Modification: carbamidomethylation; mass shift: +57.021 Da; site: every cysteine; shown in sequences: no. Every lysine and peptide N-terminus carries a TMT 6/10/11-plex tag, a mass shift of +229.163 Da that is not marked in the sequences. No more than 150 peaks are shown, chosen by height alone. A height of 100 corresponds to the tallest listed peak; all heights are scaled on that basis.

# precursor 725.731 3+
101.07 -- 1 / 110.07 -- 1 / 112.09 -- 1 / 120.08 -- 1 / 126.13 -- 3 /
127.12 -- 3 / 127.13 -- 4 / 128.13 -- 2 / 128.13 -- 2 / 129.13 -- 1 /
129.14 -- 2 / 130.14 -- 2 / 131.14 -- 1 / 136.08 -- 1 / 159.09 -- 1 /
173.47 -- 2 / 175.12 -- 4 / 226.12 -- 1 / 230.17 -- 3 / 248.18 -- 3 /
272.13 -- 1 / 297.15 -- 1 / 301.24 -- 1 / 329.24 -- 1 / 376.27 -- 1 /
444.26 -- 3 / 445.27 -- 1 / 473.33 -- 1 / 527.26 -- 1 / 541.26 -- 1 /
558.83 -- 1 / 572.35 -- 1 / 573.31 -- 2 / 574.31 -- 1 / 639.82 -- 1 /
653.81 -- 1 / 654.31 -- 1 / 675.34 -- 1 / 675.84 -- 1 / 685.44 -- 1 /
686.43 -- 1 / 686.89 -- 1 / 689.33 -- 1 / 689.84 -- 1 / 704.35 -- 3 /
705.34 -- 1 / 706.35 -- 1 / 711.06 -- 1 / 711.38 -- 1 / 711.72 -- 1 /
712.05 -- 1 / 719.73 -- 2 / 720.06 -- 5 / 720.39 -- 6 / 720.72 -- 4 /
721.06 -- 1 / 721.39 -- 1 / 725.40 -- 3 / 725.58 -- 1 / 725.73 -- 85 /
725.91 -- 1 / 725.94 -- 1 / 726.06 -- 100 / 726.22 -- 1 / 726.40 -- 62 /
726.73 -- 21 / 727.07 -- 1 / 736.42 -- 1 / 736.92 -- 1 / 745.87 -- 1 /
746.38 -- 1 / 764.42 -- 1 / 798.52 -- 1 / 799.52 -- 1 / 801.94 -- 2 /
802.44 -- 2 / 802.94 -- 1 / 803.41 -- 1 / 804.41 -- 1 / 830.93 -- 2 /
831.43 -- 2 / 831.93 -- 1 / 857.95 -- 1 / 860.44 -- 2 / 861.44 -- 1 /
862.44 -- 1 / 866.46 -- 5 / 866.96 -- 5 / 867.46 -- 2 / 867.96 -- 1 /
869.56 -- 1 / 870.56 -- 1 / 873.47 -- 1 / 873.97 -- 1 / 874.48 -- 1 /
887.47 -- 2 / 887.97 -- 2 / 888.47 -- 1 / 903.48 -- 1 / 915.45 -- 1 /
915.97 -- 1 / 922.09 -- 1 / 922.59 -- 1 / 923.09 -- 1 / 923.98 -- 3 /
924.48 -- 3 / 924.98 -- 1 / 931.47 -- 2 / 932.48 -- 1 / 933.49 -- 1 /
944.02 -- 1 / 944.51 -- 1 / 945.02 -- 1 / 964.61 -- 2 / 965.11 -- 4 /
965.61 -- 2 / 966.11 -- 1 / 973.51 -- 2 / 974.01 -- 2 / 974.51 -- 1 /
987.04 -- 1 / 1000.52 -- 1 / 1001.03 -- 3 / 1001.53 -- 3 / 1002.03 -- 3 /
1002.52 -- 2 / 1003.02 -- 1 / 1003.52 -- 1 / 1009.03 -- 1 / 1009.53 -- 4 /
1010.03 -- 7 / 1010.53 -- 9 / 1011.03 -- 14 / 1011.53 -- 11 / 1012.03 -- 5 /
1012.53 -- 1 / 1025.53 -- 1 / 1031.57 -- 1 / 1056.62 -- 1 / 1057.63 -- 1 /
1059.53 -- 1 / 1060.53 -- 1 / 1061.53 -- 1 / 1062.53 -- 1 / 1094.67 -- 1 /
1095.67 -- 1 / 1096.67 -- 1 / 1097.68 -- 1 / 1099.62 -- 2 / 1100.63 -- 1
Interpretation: unidentified

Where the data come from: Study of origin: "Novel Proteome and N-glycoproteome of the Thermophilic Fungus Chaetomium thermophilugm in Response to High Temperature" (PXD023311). The sample was obtained from Thermochaetoides thermophila. Sample details: strain: CGMCC 3.17990; material: mycelium; medium: CCM medium; time: 3 days growth; temperature: 30, 50 and 55 °C mixed in one TMT set; fraction: 17. Proteolytic enzyme: trypsin. Fragment spectra were generated by HCD and measured on Q Exactive Plus.